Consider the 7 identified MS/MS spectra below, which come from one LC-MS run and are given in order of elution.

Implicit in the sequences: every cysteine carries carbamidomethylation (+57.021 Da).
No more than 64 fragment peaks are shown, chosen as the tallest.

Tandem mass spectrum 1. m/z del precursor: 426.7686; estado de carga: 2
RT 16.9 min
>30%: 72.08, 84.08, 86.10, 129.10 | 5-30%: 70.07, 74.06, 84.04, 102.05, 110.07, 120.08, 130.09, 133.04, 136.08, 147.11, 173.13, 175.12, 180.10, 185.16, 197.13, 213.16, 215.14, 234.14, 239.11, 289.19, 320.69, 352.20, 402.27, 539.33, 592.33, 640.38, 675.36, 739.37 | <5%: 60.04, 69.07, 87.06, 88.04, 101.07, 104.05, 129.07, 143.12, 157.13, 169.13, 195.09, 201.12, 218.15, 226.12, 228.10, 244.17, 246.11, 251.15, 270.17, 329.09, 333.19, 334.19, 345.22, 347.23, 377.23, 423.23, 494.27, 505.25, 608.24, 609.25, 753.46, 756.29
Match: VLTHLAAK (prob. 0.99)
Intensity explained: 65%
Cleavages seen: 7 of 7
Protein match: GDAP1 (MEDL_45447, A0A8S3TGL8)
Peak labels:
  147.11 y1
  218.15 y2
  289.19 y3
  402.27 y4
  539.33 y5
  270.17 y5^2
  640.38 y6
  320.69 y6^2
  753.46 y7
  377.23 y7^2
  213.16 b2
  129.10 y1-H2O
  130.09 y1-NH3
  201.12 y2-NH3
  185.16 a2
  197.13 internal LT-H2O
  215.14 internal LT
  239.11 internal TH
  251.15 internal HL
  334.19 internal LTH-H2O
  352.20 internal LTH
  423.23 internal THLA
  72.08 imm V
  74.06 imm T
  84.08 imm K-NH3
  86.10 imm L/I
  110.07 imm H

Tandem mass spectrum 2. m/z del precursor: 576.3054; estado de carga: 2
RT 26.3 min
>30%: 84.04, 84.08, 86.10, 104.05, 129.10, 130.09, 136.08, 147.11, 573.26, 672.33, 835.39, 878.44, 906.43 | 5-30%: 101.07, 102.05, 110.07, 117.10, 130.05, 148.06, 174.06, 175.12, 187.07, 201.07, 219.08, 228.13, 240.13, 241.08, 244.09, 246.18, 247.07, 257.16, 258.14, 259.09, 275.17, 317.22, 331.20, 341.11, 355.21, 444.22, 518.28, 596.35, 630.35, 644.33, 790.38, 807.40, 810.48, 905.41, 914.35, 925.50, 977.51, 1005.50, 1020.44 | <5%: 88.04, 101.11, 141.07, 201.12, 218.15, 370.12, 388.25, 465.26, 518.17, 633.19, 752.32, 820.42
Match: RGTEEVYAVK (prob. 0.99)
Intensity explained: 60%
Cleavages seen: 6 of 9
Peak labels:
  147.11 y1
  246.18 y2
  317.22 y3
  444.22 b4
  573.26 b5
  672.33 b6
  835.39 b7
  906.43 b8
  1005.50 b9
  129.10 y1-H2O
  130.09 y1-NH3
  807.40 a7
  878.44 a8
  977.51 a9
  84.04 imm E-H2O
  84.08 imm K-NH3
  101.11 imm K
  102.05 imm E
  136.08 imm Y

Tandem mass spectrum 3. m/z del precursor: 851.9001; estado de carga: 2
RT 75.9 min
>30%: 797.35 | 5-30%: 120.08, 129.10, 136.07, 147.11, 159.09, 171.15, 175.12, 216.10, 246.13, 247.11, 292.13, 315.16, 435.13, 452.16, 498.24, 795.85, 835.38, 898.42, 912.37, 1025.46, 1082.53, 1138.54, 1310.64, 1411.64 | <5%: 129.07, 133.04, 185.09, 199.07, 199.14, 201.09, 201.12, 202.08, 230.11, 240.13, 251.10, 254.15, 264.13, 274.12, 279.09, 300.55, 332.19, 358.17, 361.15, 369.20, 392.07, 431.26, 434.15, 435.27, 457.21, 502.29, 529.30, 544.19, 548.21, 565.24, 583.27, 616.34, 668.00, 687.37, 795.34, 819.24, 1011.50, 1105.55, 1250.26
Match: QYCIILDPSDEHGR (prob. 0.99)
Intensity explained: 54%
Cleavages seen: 9 of 13
Peak labels:
  175.12 y1
  369.20 y3
  498.24 y4
  797.35 y7
  912.37 y8
  1025.46 y9
  1138.54 y10
  292.13 b2
  452.16 b3
  565.24 b4
  274.12 b2-H2O
  434.15 b3-H2O
  435.13 b3-NH3
  548.21 b4-NH3
  264.13 a2
  185.09 internal PS
  133.04 imm C(cam)
  136.07 imm Y

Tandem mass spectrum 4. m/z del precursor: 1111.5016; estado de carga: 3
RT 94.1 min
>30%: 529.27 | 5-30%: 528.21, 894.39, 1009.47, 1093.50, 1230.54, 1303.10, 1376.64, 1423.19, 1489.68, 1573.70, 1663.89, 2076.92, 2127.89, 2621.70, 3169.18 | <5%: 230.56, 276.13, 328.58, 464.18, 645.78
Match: QSYTTFPSTSGGTPSLFSNAAHQASYDPQER (prob. 0.90)
Intensity explained: 67%
Cleavages seen: 8 of 30
Protein match: Choice-of-anchor I domain-containing protein (MEDL_38090, A0A8S3SZC2)
Peak labels:
  529.27 y4
  894.39 y7
  1093.50 y9
  1230.54 y10
  1573.70 y14
  1009.47 y18^2
  1303.10 y25^2
  1376.64 y26^2

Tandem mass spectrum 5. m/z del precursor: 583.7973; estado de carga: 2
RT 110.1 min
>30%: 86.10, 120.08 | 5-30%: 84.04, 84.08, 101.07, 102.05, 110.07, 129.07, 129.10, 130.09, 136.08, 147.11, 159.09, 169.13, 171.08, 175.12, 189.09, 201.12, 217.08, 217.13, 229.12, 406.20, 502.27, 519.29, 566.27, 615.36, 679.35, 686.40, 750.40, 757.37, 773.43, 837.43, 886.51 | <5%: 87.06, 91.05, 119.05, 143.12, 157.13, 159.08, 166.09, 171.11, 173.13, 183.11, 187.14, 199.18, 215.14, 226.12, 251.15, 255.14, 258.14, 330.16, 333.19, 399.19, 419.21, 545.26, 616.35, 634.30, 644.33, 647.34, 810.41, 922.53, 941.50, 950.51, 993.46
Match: TDLSALFM(ox)PR (prob. 0.99)
Intensity explained: 50%
Cleavages seen: 7 of 9
Protein match: Protein flightless-1 homolog,Protein flightless-1 (MEDL_56595, A0A8S3ULR6)
Peak labels:
  175.12 y1
  419.21 y3
  566.27 y4
  679.35 y5
  750.40 y6
  837.43 y7
  950.51 y8
  217.08 b2
  330.16 b3
  255.14 y2-NH3
  502.27 y4-CH4SO
  615.36 y5-CH4SO
  686.40 y6-CH4SO
  773.43 y7-CH4SO
  886.51 y8-CH4SO
  399.19 b4-H2O
  189.09 a2
  86.10 imm L/I
  120.08 imm F
Further peaks fit a co-eluting peptide: KLEAAEDIAYQLSGSR (3+, m/z 584.31): y4 406.20, y5 519.29, y6 647.34, b7 757.37, y7 810.41

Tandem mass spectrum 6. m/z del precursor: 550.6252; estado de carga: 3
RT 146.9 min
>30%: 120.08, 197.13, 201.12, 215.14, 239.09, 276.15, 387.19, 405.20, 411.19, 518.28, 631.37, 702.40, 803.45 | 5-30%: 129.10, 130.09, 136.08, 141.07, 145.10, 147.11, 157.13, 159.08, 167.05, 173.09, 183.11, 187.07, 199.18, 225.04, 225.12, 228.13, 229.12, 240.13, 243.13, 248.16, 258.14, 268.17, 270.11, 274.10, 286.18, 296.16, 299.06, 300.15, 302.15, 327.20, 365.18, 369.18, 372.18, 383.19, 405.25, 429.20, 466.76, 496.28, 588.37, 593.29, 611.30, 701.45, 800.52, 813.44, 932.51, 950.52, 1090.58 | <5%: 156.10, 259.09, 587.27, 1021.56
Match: ELADISAFTALIEEK (prob. 0.99)
Intensity explained: 73%
Cleavages seen: 11 of 14
Protein match: MTX (MEDL_23871, A0A8S3RNG1)
Peak labels:
  147.11 y1
  276.15 y2
  405.20 y3
  518.28 y4
  631.37 y5
  702.40 y6
  803.45 y7
  950.52 y8
  1021.56 y9
  243.13 b2
  429.20 b4
  129.10 y1-H2O
  130.09 y1-NH3
  258.14 y2-H2O
  387.19 y3-H2O
  932.51 y8-H2O
  466.76 y8-H2O^2
  1090.58 y10-H2O
  225.12 b2-H2O
  296.16 b3-H2O
  411.19 b4-H2O
  611.30 b6-H2O
  215.14 a2
  286.18 a3
  141.07 internal SA-H2O
  145.10 internal TA-CO
  159.08 internal SA
  173.09 internal TA
  183.11 internal IS-H2O
  187.07 internal AD
  201.12 internal IS
  229.12 internal DI
  259.09 internal EE
  300.15 internal LAD
  372.18 internal IEE
  120.08 imm F

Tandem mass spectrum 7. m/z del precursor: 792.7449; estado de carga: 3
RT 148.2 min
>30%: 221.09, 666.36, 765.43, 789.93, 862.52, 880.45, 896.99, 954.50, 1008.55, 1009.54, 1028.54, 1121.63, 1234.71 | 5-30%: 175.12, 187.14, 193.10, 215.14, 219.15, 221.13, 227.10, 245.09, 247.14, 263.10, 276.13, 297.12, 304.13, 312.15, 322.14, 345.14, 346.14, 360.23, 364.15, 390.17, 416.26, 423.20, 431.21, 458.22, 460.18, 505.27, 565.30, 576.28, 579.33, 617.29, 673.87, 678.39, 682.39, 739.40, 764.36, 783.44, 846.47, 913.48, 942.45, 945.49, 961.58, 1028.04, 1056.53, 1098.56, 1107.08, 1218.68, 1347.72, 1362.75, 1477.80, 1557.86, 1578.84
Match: YGTFDTLTDQLLKDVSYIQR (prob. 0.90)
Intensity explained: 63%
Cleavages seen: 18 of 19
Protein match: HLCS (MEDL_61781, A0A8S3V5V8)
Peak labels:
  175.12 y1
  416.26 y3
  579.33 y4
  666.36 y5
  765.43 y6
  880.45 y7
  1008.55 y8
  1121.63 y9
  1234.71 y10
  1362.75 y11
  1477.80 y12
  739.40 y12^2
  1578.84 y13
  789.93 y13^2
  846.47 y14^2
  896.99 y15^2
  954.50 y16^2
  1028.04 y17^2
  1107.08 y19^2
  221.09 b2
  322.14 b3
  945.49 y16-H2O^2
  1098.56 y19-NH3^2
  304.13 b3-H2O
  193.10 a2
  187.14 internal TL-CO
  215.14 internal TL
  263.10 internal FD
  345.14 internal TDQ
  346.14 internal TFD-H2O
  364.15 internal TFD
  431.21 internal DTLT
  458.22 internal LTDQ
  1028.54 y17^2 isotope
Further peaks fit a co-eluting peptide: QGQYVPM(ox)PIEEQVAIIYAGVR (3+, m/z 793.08): b5 576.28, y6 678.39, y8 862.52, y9 961.58, y11 1218.68, y12 1347.72, y14 1557.86

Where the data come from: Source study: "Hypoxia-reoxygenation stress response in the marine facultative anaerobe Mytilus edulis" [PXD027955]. Source organism: Mytilus edulis. Recorded for this sample: material: digestive gland mitochondria; extract: phosphoprotein enrichment; treatment: hypoxia-reoxygenation (10 min anoxia, 15 min reoxygenation). Proteolysis was carried out with trypsin. Spectra from Q Exactive.